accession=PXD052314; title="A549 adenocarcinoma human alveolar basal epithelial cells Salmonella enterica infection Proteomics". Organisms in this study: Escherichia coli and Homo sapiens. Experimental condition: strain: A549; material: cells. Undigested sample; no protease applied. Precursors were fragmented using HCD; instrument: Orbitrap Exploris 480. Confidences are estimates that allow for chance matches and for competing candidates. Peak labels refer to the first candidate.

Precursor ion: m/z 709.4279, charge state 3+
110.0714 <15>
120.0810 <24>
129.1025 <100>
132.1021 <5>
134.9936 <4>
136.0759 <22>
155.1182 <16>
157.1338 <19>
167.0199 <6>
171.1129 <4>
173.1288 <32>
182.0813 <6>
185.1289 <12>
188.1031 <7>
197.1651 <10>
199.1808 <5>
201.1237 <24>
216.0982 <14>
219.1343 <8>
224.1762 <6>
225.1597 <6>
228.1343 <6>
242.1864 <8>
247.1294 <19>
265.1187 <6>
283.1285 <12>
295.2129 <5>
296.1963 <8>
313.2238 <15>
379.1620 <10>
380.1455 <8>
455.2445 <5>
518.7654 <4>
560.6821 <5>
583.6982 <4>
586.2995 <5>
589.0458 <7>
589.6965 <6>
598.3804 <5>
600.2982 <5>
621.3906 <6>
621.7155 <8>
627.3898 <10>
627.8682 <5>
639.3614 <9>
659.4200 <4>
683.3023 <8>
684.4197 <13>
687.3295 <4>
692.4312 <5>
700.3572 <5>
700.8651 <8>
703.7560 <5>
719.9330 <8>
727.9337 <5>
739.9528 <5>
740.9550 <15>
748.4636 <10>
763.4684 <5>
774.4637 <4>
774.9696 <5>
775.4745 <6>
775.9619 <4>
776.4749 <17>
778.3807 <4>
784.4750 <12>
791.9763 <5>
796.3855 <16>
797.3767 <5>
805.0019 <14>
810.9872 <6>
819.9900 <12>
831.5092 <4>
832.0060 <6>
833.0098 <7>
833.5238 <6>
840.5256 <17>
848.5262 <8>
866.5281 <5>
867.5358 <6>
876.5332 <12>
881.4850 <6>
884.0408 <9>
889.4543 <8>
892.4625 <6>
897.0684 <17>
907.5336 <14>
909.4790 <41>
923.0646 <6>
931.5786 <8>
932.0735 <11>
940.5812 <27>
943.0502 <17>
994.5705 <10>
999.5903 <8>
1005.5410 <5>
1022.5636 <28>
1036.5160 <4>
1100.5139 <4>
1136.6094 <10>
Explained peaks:
* 247.1294 = y2 +ID
* 621.3906 = y11 2+
* 907.5336 = y16 2+
* 943.0502 = y17 2+ +A
* 999.5903 = y18 2+ +L
* 242.1864 = b2 +KL
* 313.2238 = b3 +A
* 627.8682 = b11 2+
* 748.4636 = b13 2+ +KL
* 805.0019 = b14 2+ +I
* 840.5256 = b15 2+ +A
* 897.0684 = b16 2+ +L
* 940.5812 = b17 2+ +S
* 224.1762 = b2-H2O
* 225.1597 = b2-NH3
* 295.2129 = b3-H2O
* 296.1963 = b3-NH3
* 739.9528 = b13-NH3 2+
* 831.5092 = b15-H2O 2+
* 832.0060 = b15-NH3 2+
* 931.5786 = b17-H2O 2+
* 932.0735 = b17-NH3 2+
* 703.7560 = parent-NH3 3+
* 120.0810 = F immonium
Proposed sequence: KLAPEFAKRNVKLIALSID
ID confidence: secure, 99%
PTMs: none; Formula: C98H168N26O26; Theoretical neutral mass: 2125.2623 Da; Bond coverage: 10 of 18; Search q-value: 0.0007; Organism: Homo sapiens; Precursor neutral mass: 2125.262 Da